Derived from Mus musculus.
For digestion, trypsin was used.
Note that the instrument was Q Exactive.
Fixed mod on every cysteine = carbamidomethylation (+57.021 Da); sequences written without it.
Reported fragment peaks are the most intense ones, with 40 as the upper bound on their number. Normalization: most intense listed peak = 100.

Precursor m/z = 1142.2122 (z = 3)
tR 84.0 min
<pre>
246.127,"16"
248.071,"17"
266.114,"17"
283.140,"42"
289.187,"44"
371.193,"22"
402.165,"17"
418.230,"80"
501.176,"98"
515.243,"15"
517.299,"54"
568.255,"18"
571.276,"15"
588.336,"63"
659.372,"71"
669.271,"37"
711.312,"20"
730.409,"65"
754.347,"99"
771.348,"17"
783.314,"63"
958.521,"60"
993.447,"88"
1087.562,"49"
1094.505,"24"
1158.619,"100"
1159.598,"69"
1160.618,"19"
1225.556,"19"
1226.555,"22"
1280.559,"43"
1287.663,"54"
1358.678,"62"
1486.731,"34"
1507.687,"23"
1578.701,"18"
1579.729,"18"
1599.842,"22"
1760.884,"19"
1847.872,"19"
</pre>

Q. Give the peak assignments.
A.
* 289.187 = y3 +AAK
* 418.230 = y4 +E
* 517.299 = y5 +V
* 588.336 = y6 +A
* 659.372 = y7 +A
* 730.409 = y8 +A
* 958.521 = y10 +DI
* 1087.562 = y11 +E
* 1358.678 = y14 +AEA
* 1486.731 = y15 +Q
* 283.140 = b3 +NPA
* 783.314 = b7
* 993.447 = b9 +PI
* 1280.559 = b12 +TGE
* 1507.687 = b14 +NL
* 266.114 = b3-NH3
* 248.071 = internal SC
* 371.193 = internal DIAA
* 402.165 = internal TGEN
* 501.176 = internal PCQD
* 669.271 = internal PAPCQD
* 711.312 = internal PCQDPI

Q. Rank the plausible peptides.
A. NPAPCQDPITGENLASCLQAEAEDIAAAVEAAK
Conf.: confident, 99%
Not ruled out: none close

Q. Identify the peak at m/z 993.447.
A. m/z 993.447: b9, the first 9 residues (NPAPCQDPI), charge 1+.

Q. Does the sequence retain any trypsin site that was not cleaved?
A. Missed sites: 0.

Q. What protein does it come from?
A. Aldehyde dehydrogenase family 16 member A1 (Aldh16a1, Q571I9), residues 55 to 87.